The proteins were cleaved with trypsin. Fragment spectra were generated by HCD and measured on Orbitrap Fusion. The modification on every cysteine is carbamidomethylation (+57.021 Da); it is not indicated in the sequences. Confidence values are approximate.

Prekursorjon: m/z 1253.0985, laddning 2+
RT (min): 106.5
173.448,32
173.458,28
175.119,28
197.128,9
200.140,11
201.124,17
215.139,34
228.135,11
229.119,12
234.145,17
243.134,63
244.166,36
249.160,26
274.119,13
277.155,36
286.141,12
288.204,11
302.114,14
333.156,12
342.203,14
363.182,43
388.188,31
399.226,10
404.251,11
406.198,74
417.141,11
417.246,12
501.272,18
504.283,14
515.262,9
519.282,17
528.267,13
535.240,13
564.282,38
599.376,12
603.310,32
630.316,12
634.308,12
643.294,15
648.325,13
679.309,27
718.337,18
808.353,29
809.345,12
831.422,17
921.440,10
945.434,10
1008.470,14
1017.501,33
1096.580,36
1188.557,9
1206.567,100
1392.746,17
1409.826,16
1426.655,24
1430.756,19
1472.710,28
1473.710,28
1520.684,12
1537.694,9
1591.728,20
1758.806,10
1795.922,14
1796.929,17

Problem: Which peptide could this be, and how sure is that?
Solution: EIYLEVGFQGYPTSIEDCGISK - 99%

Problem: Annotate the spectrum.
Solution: 201.124 (internal-SI) | 215.139 (a2) | 229.119 (internal-EV) | 234.145 (y2) | 243.134 (b2) | 249.160 (internal-IY-CO) | 277.155 (internal-IY) | 286.141 (internal-EVG) | 333.156 (internal-GFQ) | 342.203 (internal-LEV) | 388.188 (b3-H2O) | 399.226 (internal-LEVG) | 404.251 (y4) | 406.198 (b3) | 501.272 (b4-H2O) | 519.282 (b4) | 528.267 (internal-PTSIE) | 564.282 (y5) | 630.316 (b5-H2O) | 643.294 (internal-PTSIED) | 648.325 (b5) | 679.309 (y6) | 808.353 (y7) | 921.440 (y8) | 1008.470 (y9) | 1206.567 (y11) | 1426.655 (y13) | 1537.694 (y14-NH3) | 1758.806 (y16)

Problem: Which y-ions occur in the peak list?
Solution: y2, y4, y5, y6, y7, y8, y9, y11, y13 and y16.

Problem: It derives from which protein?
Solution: Cytidylyltransferase (spsF, D5RFG0), residues 157 to 178.

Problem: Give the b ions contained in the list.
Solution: b2, b3, b4 and b5.

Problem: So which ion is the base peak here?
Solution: m/z 1206.567 = y11; the last 11 residues (PTSIEDCGISK), charge 1+.